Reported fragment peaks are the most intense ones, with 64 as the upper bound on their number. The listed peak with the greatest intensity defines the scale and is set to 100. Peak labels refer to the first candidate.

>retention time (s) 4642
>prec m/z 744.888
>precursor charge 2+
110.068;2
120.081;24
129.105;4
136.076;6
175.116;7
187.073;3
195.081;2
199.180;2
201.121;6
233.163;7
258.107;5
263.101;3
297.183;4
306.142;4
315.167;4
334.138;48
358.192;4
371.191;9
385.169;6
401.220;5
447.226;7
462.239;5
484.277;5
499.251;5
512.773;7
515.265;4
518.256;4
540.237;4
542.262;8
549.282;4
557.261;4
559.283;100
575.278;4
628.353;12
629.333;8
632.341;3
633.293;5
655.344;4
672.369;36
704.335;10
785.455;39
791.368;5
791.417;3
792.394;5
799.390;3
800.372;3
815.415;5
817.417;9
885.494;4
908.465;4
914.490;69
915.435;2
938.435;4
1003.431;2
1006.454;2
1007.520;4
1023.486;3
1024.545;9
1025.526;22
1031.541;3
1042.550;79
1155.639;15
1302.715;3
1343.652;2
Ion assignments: {"y1+ +R": 175.116, "y4+ +SAE": 462.239, "y5+ +P": 559.283, "y6+ +L": 672.369, "y7+ +L": 785.455, "y8+ +E": 914.490, "y9+ +Q": 1042.550, "y10+ +I": 1155.639, "y11+ +F": 1302.715, "b2+ +AD": 187.073, "b3+ +F": 334.138, "b4+ +I": 447.226, "b5+ +Q": 575.278, "b6+ +E": 704.335, "b7+ +L": 817.417, "y5-NH3+": 542.262, "y6-NH3+": 655.344, "y9-H2O+": 1024.545, "y9-NH3+": 1025.526, "y9-H2O++": 512.773, "b5-H2O+": 557.261, "b7-H2O+": 799.390, "b7-NH3+": 800.372, "a3+": 306.142, "internal QE": 258.107, "internal IQE": 371.191, "internal PSAE": 385.169, "internal IQEL": 484.277, "immonium F": 120.081}
Proposed sequence: ADFIQELLPSAER
Match probability: 0.99
PTMs: none | Elemental formula: C66H105N17O22 | Monoisotopic mass: 1487.7620 Da | Bond coverage: 9 of 12 | Residues the ladder does not order: A1-D2, S10-E12

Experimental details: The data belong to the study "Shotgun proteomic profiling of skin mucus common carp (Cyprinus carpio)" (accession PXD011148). Taxon: Cyprinus carpio. Digest: trypsin. The instrument used was TripleTOF 5600.